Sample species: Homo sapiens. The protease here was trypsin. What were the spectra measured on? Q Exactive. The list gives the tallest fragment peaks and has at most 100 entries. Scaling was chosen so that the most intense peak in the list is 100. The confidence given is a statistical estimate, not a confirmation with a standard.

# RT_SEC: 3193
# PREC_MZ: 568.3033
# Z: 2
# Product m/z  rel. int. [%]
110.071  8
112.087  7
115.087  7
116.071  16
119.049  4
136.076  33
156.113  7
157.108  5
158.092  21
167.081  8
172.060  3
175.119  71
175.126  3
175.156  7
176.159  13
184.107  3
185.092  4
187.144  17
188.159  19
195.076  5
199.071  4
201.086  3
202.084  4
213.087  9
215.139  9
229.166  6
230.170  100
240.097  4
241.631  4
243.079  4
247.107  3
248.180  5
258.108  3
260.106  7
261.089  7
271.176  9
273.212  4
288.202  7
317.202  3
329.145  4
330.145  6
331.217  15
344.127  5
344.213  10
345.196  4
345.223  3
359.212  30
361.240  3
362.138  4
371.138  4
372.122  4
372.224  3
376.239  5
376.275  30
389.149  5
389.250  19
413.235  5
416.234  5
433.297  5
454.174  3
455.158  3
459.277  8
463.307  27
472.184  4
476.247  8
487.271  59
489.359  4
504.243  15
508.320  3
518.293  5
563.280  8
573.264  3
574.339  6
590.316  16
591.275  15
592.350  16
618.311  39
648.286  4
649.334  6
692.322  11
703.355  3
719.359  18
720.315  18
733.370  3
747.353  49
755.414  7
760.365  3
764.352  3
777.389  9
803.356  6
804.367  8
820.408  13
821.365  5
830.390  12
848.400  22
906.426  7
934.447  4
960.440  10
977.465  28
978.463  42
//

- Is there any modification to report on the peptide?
  Yes, a TMT 6/10/11-plex tag on the N-terminus.

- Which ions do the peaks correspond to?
  - 175.119: y1 +R
- 288.202: y2 +I
- 389.250: y3 +T
- 518.293: y4 +E
- 649.334: y5 +M
- 777.389: y6 +Q
- 359.212: b1 +(+229.16)-E
- 487.271: b2 +Q
- 618.311: b3 +M
- 747.353: b4 +E
- 848.400: b5 +T
- 157.108: y1-H2O
- 158.092: y1-NH3
- 271.176: y2-NH3
- 372.224: y3-NH3
- 760.365: y6-NH3
- 830.390: b5-H2O
- 331.217: a1
- 459.277: a2
- 590.316: a3
- 719.359: a4
- 820.408: a5
- 344.127: MET-H2O internal
- 362.138: MET internal
- 371.138: QME-H2O internal
- 389.149: QME internal
- 112.087: R-NH3 immonium
- 230.170: whole tag

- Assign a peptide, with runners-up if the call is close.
  (+229.16)-EQMETIR
Certainty: secure, 99%

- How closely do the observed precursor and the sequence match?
  With a calculated m/z of 568.3026, the error comes to +1.3 ppm.

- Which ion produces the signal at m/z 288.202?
  At m/z 288.202: y2, corresponding to the last 2 residues (IR), charge 1+.

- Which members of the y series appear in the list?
  y1, y2, y3, y4, y5 and y6.